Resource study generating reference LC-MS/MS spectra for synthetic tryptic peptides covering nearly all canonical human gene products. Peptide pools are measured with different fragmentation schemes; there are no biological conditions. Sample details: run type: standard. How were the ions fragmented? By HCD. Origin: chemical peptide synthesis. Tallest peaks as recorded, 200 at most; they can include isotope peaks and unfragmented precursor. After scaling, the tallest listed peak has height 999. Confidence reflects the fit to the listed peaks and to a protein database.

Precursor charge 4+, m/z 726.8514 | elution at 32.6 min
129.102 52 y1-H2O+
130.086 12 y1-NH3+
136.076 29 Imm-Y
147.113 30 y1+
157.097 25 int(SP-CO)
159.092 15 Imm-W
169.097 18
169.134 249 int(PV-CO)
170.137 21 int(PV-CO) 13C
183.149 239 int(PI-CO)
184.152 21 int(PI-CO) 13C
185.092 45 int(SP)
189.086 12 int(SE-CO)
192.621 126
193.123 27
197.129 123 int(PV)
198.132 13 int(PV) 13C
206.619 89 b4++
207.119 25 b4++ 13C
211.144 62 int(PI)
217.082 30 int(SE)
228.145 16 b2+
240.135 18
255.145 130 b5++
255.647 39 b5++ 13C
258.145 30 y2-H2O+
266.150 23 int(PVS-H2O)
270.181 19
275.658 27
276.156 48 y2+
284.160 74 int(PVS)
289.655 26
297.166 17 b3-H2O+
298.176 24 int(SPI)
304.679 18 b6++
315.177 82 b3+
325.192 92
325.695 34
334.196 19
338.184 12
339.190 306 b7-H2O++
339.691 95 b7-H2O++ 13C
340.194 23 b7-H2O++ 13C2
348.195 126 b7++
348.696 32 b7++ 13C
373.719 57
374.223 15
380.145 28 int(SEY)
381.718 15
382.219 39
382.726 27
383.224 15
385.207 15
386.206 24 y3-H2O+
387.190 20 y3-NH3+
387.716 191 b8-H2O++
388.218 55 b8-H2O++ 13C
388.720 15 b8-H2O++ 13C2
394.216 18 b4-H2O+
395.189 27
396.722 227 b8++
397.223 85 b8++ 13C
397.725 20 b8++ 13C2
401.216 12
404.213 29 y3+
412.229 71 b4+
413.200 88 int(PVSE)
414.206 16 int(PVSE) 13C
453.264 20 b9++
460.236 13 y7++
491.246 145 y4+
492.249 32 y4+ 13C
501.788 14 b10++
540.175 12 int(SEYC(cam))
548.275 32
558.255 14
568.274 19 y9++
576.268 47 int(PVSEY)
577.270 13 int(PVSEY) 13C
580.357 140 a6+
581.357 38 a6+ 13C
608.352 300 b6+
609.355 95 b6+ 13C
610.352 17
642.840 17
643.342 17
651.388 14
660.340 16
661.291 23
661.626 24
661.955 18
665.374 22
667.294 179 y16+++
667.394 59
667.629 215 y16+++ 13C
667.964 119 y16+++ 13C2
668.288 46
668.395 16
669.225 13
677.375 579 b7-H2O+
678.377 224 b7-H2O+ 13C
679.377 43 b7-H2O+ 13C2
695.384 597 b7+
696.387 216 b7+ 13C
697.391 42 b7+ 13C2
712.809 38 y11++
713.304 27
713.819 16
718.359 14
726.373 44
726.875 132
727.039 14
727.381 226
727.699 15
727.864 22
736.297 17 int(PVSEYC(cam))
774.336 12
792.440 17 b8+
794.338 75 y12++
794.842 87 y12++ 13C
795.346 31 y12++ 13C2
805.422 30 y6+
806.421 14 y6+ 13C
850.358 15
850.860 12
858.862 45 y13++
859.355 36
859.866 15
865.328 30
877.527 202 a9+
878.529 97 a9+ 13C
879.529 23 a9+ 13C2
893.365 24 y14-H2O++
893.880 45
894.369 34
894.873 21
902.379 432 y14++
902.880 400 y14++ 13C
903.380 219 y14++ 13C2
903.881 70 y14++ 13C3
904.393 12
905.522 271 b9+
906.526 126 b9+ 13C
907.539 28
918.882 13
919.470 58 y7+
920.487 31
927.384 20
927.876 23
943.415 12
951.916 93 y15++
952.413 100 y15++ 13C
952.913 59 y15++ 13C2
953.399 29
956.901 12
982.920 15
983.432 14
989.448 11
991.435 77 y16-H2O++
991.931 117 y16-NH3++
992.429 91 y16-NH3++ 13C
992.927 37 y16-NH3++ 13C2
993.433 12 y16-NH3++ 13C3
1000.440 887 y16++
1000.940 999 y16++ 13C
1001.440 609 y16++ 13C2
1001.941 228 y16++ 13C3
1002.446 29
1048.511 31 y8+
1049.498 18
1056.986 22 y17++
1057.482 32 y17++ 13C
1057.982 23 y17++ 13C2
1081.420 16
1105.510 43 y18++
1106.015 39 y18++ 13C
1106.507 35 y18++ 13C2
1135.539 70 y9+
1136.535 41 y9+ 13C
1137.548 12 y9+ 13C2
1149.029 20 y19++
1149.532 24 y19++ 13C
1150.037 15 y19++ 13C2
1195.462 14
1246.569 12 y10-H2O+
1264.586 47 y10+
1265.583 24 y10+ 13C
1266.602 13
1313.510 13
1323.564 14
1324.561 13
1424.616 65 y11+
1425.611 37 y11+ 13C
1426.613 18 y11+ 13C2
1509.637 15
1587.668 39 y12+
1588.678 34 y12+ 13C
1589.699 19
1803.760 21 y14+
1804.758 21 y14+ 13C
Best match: RASPPVSPIPVSEYC(cam)ESENKWSQEK, 99%
PTMs: carbamidomethylation on C15
Calculated monoisotopic mass: 2903.3760 Da
Matched intensity: 86%
Bonds covered: 22 of 24
Observed mass: 2903.376 Da
Residues the ladder does not order: R1-A2, K20-W21